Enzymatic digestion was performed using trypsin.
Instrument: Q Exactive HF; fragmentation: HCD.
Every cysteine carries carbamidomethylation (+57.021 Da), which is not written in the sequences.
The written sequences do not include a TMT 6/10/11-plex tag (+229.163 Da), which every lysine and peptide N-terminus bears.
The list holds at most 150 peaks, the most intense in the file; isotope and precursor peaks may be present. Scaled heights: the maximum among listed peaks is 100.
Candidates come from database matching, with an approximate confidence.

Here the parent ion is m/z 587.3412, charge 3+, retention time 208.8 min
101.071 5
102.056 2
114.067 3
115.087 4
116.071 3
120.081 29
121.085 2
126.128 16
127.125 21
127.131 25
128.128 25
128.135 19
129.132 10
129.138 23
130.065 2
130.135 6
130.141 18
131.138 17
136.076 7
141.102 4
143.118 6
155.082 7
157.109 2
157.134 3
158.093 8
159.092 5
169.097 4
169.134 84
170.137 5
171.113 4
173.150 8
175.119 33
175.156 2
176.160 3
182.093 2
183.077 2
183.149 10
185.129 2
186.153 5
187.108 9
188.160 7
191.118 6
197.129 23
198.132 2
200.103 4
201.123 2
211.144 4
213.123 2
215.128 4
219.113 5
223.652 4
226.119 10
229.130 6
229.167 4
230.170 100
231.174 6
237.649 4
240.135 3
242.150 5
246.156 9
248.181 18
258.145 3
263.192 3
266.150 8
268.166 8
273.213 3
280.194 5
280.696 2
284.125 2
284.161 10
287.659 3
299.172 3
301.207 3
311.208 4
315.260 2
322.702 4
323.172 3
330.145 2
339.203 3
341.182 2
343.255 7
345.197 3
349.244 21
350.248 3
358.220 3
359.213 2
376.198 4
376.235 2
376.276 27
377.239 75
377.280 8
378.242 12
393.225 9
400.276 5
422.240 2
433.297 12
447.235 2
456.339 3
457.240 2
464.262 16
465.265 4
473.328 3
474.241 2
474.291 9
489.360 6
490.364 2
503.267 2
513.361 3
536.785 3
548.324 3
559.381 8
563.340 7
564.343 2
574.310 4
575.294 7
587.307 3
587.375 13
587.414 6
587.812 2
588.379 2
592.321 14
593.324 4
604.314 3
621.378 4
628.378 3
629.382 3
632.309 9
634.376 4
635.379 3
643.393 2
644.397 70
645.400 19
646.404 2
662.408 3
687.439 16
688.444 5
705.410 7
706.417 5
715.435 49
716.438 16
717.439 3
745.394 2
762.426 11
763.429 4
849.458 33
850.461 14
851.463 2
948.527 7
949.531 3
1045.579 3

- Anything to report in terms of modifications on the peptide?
  None.

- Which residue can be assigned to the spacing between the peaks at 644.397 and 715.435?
  Difference 71.038, in line with alanine (A) (residue mass 71.037).

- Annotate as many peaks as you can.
  230.170: cleaved tag
169.134: int(PV-CO)
377.239: b1
644.397: b4
715.435: b5
175.119: y1
849.458: y8
120.081: imm. F
128.128: reporter
127.131: reporter
129.138: reporter
197.129: int(PV)
349.244: a1
127.125: reporter
128.135: reporter
645.400: b4 iso1
130.141: reporter
131.138: reporter
687.439: a5
464.262: y4
716.438: b5 iso1
126.128: reporter
592.321: y5
850.461: y8 iso1
378.242: b1 iso1
762.426: y7
284.161: int(PVS)
129.132: reporter
226.119: int(GAP)
183.149: int(PI-CO)
246.156: y2
393.225: y3
187.108: int(VS)
474.291: b2
158.093: y1-NH3
559.381: a3
266.150: int(PVS-H2O)
268.166: int(PIG)
705.410: y6
948.527: y9
575.294: y5-NH3
231.174: cleaved tag iso1
229.130: y2-NH3
191.118: int(AF-CO)
143.118: int(IG-CO)
130.135: reporter
170.137: int(PV-CO) iso1
242.150: int(LQ)
101.071: imm. Q
688.444: a5 iso1
219.113: int(AF)
706.417: y6 iso1
169.097: int(AP)
211.144: int(PI)
593.324: y5 iso1
200.103: int(QA)
141.102: int(AP-CO)
376.198: y3-NH3
171.113: int(IG)
465.265: y4 iso1
763.429: y7 iso1
339.203: int(PIGA)
258.145: int(SGL)
350.248: a1 iso1
299.172: int(GLQ)
717.439: b5 iso2
949.531: y9 iso1
240.135: int(SGL-H2O)
1045.579: y10
341.182: int(PVSG)
646.404: b4 iso2
157.109: y1-H2O
851.463: y8 iso2
447.235: y4-NH3
121.085: imm. F iso1
198.132: int(PV) iso1
745.394: y7-NH3

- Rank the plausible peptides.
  {"FPIGAPVSGLQAFAR": 0.99}

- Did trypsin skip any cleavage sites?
  None present.

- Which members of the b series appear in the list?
  b1, b2, b4 and b5.